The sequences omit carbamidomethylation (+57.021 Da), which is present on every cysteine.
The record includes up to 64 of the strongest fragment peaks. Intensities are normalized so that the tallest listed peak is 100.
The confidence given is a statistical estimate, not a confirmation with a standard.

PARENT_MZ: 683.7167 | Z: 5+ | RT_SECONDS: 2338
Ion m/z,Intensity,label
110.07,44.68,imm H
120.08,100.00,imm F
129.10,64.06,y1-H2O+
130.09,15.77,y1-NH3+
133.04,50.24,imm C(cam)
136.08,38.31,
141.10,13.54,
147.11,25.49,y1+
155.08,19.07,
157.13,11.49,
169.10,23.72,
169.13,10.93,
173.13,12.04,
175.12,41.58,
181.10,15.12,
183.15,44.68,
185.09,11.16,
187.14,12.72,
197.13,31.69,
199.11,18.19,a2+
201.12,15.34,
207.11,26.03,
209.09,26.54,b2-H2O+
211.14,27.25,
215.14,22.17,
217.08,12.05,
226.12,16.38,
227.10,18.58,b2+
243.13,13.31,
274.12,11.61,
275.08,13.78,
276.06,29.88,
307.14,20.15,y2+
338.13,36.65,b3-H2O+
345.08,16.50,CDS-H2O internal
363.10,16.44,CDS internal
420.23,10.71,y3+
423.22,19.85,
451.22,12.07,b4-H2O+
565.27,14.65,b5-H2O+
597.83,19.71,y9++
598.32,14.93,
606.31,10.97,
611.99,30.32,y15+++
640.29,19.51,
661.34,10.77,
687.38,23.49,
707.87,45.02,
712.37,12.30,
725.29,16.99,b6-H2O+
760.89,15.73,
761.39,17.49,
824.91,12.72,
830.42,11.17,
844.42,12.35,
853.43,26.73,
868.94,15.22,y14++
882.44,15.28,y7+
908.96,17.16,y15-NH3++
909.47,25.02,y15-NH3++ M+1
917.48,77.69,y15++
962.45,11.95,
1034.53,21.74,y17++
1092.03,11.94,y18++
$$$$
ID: EPEINCSELCDSFPGQELDRRPLHDLCK, fairly confident, 90%
Elemental formula: C142H224N42O50S3
Explained intensity: 50%
Cleavages seen: 10 of 27
Order not shown by the fragments: E1-P2, E3-C10, S12-F13, G15-D19, P22-D25

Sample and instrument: Sample details: run type: standard. Peptides were fragmented with HCD. The sample consists of synthetic peptides.